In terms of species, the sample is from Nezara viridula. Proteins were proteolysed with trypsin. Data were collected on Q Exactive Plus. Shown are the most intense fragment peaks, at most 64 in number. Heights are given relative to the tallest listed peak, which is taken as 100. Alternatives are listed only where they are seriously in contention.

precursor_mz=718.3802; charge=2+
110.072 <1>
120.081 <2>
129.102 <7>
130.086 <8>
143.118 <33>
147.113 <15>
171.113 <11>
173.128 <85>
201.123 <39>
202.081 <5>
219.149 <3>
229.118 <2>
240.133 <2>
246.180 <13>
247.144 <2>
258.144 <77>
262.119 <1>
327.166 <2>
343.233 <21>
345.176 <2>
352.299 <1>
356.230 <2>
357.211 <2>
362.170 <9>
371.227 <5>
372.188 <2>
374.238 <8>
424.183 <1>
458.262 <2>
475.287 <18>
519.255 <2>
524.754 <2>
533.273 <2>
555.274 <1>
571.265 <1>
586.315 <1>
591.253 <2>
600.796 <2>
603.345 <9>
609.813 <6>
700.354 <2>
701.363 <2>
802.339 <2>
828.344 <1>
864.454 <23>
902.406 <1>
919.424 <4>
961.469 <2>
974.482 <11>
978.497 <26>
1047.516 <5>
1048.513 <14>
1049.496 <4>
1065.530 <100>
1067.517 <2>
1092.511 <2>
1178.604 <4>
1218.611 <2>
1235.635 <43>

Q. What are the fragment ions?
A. 147.113 y(1), 246.180 y(2), 374.238 y(3), 475.287 y(4), 603.345 y(5), 864.454 y(7), 978.497 y(8), 1065.530 y(9), 533.273 y(9)^2+, 1178.604 y(10), 1235.635 y(11), 201.123 b(2), 258.144 b(3), 371.227 b(4), 458.262 b(5), 961.469 b(9), 129.102 y(1)-H2O, 130.086 y(1)-NH3, 356.230 y(3)-H2O, 357.211 y(3)-NH3, 586.315 y(5)-NH3, 700.354 y(6)-NH3, 1047.516 y(9)-H2O, 1048.513 y(9)-NH3, 524.754 y(9)-NH3^2+, 1218.611 y(11)-NH3, 609.813 y(11)-NH3^2+, 240.133 b(3)-H2O, 555.274 b(6)-NH3, 701.363 b(7)-H2O, 173.128 a(2), 343.233 a(4), 143.118 internal IG-CO, 171.113 internal IG, 202.081 internal SN, 262.119 internal NF, 372.188 internal GISN, 120.081 immonium F

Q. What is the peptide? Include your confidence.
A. SIGISNFNQTQVK
Certainty: 99%
Other possibilities: none